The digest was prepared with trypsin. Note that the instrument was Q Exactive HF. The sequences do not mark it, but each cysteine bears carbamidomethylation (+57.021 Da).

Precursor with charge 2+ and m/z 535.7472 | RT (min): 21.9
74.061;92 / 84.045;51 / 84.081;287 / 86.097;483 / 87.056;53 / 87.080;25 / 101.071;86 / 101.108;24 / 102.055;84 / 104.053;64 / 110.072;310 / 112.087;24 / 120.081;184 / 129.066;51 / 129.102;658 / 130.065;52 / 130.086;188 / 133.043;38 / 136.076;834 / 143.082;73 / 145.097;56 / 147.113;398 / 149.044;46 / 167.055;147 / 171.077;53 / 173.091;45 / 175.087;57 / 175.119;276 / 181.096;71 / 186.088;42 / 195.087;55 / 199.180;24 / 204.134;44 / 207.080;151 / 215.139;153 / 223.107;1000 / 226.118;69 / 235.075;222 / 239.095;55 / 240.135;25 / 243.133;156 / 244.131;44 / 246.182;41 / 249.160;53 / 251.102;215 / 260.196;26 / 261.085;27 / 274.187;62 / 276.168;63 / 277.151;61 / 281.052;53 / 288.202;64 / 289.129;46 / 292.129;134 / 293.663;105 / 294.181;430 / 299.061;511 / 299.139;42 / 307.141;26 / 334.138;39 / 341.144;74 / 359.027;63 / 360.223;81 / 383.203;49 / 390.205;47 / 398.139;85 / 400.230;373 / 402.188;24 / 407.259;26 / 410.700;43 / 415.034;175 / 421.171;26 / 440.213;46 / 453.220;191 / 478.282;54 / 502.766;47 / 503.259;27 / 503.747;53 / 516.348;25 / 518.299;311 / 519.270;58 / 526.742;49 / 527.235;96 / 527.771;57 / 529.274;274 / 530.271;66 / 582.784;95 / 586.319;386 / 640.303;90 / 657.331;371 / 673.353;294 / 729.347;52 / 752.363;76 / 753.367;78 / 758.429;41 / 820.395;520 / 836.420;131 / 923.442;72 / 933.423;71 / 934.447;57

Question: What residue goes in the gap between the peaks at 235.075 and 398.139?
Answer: The match is tyrosine (Y): gap 163.064, residue mass 163.063.

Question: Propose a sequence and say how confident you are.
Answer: M(ox)SYSPENVK
Estimated probability: 0.90

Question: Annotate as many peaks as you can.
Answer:
ion	m/z
immonium Y	136.08
y1-H2O	129.10
y1	147.11
y5	586.32
y6	673.35
immonium K-NH3	84.08
b2	235.08
y8-H2O++	453.22
y1-NH3	130.09
a2	207.08
y7	836.42
y5++	293.66
precursor-NH3++	527.24
b3	398.14
immonium E	102.06
y3	360.22
int. PEN	341.14
y8	923.44
immonium M	104.05
immonium N	87.06
precursor-CH4SO++	503.75
b2-CH4SO	171.08
immonium E-H2O	84.05
precursor-H2O++	526.74
int. PENV	440.21
y2	246.18
b3-CH4SO	334.14
b4-CH4SO	421.17
immonium K	101.11